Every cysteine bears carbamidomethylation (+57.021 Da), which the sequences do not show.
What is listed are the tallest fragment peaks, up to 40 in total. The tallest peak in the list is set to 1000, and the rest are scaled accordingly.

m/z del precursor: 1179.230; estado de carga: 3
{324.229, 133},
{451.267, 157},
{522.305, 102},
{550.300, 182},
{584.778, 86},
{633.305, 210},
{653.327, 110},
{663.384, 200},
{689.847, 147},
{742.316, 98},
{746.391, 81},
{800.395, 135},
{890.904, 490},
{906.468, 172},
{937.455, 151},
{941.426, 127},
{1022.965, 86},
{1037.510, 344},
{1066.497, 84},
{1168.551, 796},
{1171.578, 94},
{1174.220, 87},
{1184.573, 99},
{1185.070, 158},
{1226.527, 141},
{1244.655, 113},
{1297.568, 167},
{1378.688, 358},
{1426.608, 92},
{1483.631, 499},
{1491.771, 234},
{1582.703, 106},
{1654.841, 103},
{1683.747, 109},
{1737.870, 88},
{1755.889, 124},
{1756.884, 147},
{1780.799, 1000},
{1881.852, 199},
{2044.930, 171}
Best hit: LLDAHLNEMMPIIYTPTVGEACEHFSDIYR
Certainty: 99%
Calculated monoisotopic mass: 3534.6622 Da
Explained intensity: 94%
Cleavages seen: 21 of 29
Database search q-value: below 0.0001
Organism: Photorhabdus laumondii
Neutral mass: 3534.668 Da
Order taken from the database: L1-H5, N7-E8, S26-D27, I28-R30
Assigned peaks:
y15: 1780.799
b10: 1168.551
y12: 1483.631
y15^2+: 890.904
b12: 1378.688
b9: 1037.510
b13: 1491.771
b11^2+: 633.305
b6: 663.384
y16: 1881.852
b5: 550.300
b8: 906.468
y10: 1297.568
y20^2+ M+1: 1185.070
y3: 451.267
y7: 937.455
b12^2+: 689.847
b15 M+1: 1756.884
y9: 1226.527
y6: 800.395
int PII: 324.229
y16^2+: 941.426
b15: 1755.889
y5: 653.327
y14: 1683.747
y13: 1582.703
b14: 1654.841
a5: 522.305
y20^2+: 1184.573
y12^2+: 742.316
y11: 1426.608
b15-H2O: 1737.870
b10^2+: 584.778
y17^2+: 1022.965
y8: 1066.497
b13^2+: 746.391

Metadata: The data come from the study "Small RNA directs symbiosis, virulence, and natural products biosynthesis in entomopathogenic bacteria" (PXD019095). The sample was taken from Photorhabdus laumondii. The proteins were cleaved with trypsin. Spectrometer: Q Exactive.